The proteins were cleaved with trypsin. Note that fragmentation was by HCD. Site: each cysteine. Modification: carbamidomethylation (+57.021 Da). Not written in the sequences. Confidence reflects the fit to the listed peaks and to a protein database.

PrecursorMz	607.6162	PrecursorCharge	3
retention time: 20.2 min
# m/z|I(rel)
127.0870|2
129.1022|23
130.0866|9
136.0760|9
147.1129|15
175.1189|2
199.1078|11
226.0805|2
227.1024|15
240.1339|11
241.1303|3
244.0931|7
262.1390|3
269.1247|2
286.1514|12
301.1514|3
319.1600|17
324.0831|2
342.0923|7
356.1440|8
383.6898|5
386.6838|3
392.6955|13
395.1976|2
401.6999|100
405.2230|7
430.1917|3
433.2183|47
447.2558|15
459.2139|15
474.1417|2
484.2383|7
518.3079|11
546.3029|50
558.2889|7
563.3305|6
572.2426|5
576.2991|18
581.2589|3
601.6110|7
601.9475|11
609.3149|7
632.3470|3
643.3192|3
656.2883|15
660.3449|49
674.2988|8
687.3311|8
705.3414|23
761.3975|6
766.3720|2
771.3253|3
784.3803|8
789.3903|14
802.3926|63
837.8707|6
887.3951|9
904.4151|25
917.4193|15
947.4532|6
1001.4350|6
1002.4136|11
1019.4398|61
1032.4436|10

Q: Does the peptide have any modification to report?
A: No, none to report.

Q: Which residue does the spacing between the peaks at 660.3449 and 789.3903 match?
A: Measured gap 129.0454 versus residue mass 129.0426: a match to glutamate (E).

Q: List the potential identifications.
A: {"REFLNEDDPEEKGDK": 0.99}

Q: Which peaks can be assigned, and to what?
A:
m/z 129.1022: y1-H2O+
m/z 130.0866: y1-NH3+
m/z 147.1129: y1+
m/z 199.1078: int PE-CO
m/z 226.0805: int NE-H2O
m/z 227.1024: int PE
m/z 244.0931: int NE
m/z 262.1390: y2+
m/z 269.1247: b2-NH3+
m/z 286.1514: b2+
m/z 301.1514: y3-H2O+
m/z 319.1600: y3+
m/z 356.1440: int PEE
m/z 386.6838: b6-NH3++
m/z 392.6955: y7-H2O++
m/z 395.1976: b6++
m/z 401.6999: y7++
m/z 405.2230: a3+
m/z 430.1917: int EKGD
m/z 433.2183: b3+
m/z 447.2558: y4+
m/z 459.2139: y8++
m/z 484.2383: int PEEK
m/z 518.3079: a4+
m/z 546.3029: b4+
m/z 558.2889: y5-H2O+
m/z 572.2426: y10-H2O++
m/z 576.2991: y5+
m/z 601.6110: parent-H2O+++
m/z 601.9475: parent-H2O+++ isotope
m/z 632.3470: a5+
m/z 643.3192: b5-NH3+
m/z 656.2883: int PEEKGD
m/z 660.3449: b5+
m/z 687.3311: y6-H2O+
m/z 705.3414: y6+
m/z 761.3975: a6+
m/z 784.3803: y7-H2O+
m/z 789.3903: b6+
m/z 802.3926: y7+
m/z 837.8707: b14++
m/z 887.3951: b7-NH3+
m/z 904.4151: b7+
m/z 917.4193: y8+
m/z 1001.4350: b8-H2O+
m/z 1002.4136: b8-NH3+
m/z 1019.4398: b8+
m/z 1032.4436: y9+

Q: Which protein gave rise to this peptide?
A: Cyclin-dependent kinase 19 (CDK19, Q9BWU1), residues 356 to 370.